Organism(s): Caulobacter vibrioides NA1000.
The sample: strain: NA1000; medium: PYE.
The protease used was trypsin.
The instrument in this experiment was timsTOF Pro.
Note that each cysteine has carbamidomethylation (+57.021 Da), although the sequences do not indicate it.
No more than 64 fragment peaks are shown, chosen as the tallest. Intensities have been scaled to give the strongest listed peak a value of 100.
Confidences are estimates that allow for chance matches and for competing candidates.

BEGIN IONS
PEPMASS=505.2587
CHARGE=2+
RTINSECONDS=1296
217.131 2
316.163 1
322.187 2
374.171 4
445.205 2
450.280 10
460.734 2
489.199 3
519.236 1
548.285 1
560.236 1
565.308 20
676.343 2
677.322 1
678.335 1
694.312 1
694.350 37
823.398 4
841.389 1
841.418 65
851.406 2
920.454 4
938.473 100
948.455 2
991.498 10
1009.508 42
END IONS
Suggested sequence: APFEDKFR (prob. 0.99)
Mods: none | Chemical formula: C47H68N12O13 | Monoisotopic mass: 1008.5029 Da | Precursor error: -0.0 ppm | Intensity explained: 93% | Bond coverage: 6 of 7 | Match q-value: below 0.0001 | Protein's organism: Caulobacter vibrioides | Neutral mass: 1008.503 Da | Order not shown by the fragments: F7-R8
Fragment assignments:
938.473  y7
841.418  y6
1009.508  precursor
694.350  y5
565.308  y4
450.280  y3
823.398  y6-H2O
920.454  y7-H2O
374.171  internal PFE
489.199  internal PFED
676.343  y5-H2O
322.187  y2
460.734  y7-H2O(2+)
445.205  b4
548.285  y4-NH3
316.163  b3
560.236  b5
677.322  y5-NH3